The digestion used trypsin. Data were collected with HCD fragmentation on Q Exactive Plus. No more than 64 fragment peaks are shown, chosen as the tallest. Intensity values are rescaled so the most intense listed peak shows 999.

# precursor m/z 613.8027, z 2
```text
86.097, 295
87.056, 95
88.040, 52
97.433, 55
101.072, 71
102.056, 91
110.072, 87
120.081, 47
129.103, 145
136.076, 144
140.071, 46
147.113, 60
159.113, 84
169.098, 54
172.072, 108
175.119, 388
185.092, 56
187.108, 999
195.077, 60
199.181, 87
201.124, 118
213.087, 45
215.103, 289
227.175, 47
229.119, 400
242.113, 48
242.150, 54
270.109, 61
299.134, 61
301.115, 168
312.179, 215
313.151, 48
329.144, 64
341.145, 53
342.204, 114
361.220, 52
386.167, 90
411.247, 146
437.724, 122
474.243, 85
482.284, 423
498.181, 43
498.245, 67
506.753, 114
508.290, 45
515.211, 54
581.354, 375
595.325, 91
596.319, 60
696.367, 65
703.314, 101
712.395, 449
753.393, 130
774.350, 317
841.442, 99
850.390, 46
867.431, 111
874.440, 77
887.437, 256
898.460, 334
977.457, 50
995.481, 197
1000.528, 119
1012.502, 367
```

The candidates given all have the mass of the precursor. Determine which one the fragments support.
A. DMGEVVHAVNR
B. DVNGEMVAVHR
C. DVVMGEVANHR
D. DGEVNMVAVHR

B

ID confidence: very strong
Fragment matches: [(87.06, "immonium N"), (88.04, "a1"), (102.06, "immonium E"), (110.07, "immonium H"), (172.07, "internal-NG"), (175.12, "y1"), (187.11, "a2"), (215.10, "b2"), (301.12, "internal-NGE"), (312.18, "y2"), (329.14, "b3"), (386.17, "b4"), (411.25, "y3"), (482.28, "y4"), (498.18, "b5-NH3"), (498.25, "y9-NH3(2+)"), (506.75, "y9(2+)"), (515.21, "b5"), (581.35, "y5"), (712.40, "y6"), (841.44, "y7"), (898.46, "y8"), (995.48, "y9-NH3"), (1012.50, "y9")]